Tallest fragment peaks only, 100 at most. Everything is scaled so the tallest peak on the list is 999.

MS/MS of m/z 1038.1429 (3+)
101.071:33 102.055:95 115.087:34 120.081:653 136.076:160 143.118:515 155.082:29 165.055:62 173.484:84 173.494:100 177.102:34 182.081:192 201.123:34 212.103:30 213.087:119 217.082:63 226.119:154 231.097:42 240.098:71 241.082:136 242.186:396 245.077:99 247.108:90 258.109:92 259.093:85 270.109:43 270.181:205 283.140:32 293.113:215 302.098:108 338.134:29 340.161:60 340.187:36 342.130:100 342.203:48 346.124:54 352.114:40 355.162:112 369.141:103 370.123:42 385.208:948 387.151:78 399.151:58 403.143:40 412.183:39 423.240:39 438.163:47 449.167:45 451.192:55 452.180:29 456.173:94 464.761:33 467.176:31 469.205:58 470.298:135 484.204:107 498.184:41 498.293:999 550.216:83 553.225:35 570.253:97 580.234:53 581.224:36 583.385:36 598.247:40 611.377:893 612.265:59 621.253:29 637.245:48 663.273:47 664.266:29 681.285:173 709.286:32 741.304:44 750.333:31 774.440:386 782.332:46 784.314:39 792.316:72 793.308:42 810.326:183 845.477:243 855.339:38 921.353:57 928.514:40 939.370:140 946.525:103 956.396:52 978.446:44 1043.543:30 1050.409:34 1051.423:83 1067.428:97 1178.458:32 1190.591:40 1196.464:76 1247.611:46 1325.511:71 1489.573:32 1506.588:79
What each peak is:
| m/z | ion |
|---|---|
| 182.081 | y1 +Y |
| 1051.423 | y8 |
| 1506.588 | y13 |
| 270.181 | b2 +(cam)-IV |
| 385.208 | b3 +D |
| 498.293 | b4 +I |
| 611.377 | b5 +L |
| 774.440 | b6 +Y |
| 845.477 | b7 +A |
| 946.525 | b8 +T |
| 1190.591 | b10 +DE |
| 1247.611 | b11 +G |
| 293.113 | y2-H2O |
| 550.216 | y4-H2O |
| 1489.573 | y13-NH3 |
| 928.514 | b8-H2O |
| 1043.543 | b9-H2O |
| 143.118 | a1 |
| 242.186 | a2 |
| 470.298 | a4 |
| 583.385 | a5 |
| 155.082 | int(GP) |
| 212.103 | int(GGP) |
| 213.087 | int(PD) |
| 217.082 | int(TD) |
| 226.119 | int(PQ) |
| 231.097 | int(EE-CO) |
| 240.098 | int(QE-H2O) |
| 241.082 | int(EE-H2O) |
| 245.077 | int(DE) |
| 258.109 | int(QE) |
| 259.093 | int(EE) |
| 283.140 | int(GPQ) |
| 302.098 | int(DEG) |
| 340.161 | int(GGPQ) |
| 342.130 | int(PDE) |
| 342.203 | int(DIL) |
| 346.124 | int(TDE) |
| 355.162 | int(PQE) |
| 369.141 | int(QEE-H2O) |
| 387.151 | int(QEE) |
| 399.151 | int(PDEG) |
| 403.143 | int(TDEG) |
| 412.183 | int(GPQE) |
| 449.167 | int(DEGF) |
| 456.173 | int(PDEGG) |
| 484.204 | int(PQEE) |
| 553.225 | int(PDEGGP) |
| 612.265 | int(PQEEQ) |
| 741.304 | int(PQEEQE) |
| 101.071 | imm. Q |
| 102.055 | imm. E |
| 120.081 | imm. F |
| 136.076 | imm. Y |
Suggested sequence: (cam)-IVDILYATDEGFVIPDEGGPQEEQEEY
P(correct): 0.40

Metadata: Sample: Homo sapiens. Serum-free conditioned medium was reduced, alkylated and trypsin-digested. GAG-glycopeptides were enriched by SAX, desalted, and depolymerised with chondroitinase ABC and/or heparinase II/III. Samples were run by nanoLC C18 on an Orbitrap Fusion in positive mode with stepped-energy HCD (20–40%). Recorded for this sample: strain: SH-SY5Y; material: conditioned culture medium (secretome); genotype: wild type; medium: serum-free RPMI. Digestion: trypsin. Instrument: Orbitrap Fusion, HCD.